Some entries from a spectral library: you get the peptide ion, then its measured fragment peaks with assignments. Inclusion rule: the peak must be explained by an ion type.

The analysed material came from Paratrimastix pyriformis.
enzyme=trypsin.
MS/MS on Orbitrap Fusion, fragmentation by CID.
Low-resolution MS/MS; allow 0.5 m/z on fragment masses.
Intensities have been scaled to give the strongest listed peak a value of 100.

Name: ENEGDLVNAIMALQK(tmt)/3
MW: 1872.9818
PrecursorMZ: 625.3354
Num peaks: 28
309.22 11 y(3)^2+
355.13 3 b(3)-H2O
376.35 75 y(1)
377.30 12 y(1) iso1
410.23 9 y(5)^2+
487.35 13 y(2)-NH3
488.43 3 y(2)-NH3 iso1
504.34 100 y(2)
505.34 28 y(2) iso1
528.51 30 b(10)^2+
559.41 10 y(8)^2+
593.72 21 b(11)^2+
600.36 11 y(3)-NH3 or y(9)-NH3^2+
609.17 22 y(9)^2+
671.41 3 y(4)-NH3
686.04 78 b(13)^2+
688.46 11 y(4)
739.37 8 b(7)-H2O
751.30 8 y(12)^2+
757.35 8 b(7)
819.45 11 y(5)
820.32 4 y(5) iso1
871.35 3 b(8)
942.46 11 b(9)
1037.51 6 b(10)-H2O
1055.51 14 b(10)
1186.65 3 b(11)
1257.72 15 b(12)
Est. probability: 0.99